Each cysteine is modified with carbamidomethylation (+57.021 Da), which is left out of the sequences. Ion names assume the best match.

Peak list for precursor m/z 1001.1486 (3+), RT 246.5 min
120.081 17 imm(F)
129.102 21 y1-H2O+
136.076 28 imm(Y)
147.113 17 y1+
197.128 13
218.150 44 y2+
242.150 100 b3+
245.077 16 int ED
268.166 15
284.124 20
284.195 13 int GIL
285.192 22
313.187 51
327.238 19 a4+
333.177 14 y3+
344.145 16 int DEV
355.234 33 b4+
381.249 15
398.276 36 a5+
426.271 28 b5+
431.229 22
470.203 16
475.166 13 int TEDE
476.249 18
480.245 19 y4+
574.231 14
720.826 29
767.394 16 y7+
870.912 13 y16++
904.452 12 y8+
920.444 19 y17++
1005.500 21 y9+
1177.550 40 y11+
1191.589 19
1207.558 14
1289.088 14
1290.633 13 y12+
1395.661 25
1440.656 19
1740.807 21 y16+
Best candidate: AGILAYTEDEVVSTDFLGDTHSSIFDAK (very high, 99%)
Mods: none; Formula: C133H201N31O48; Monoisotopic mass: 3000.4240 Da; Precursor error: -0.0 ppm; Explained intensity: 64%; Neutral mass: 3000.424 Da; Order not shown by the fragments: A1-I3, Y6-V11, S13-F16, G18-D19, S22-I24

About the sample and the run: Organism of origin: Homo sapiens. Conditions of this sample: material: ejaculated spermatozoa. How were the ions fragmented? By HCD.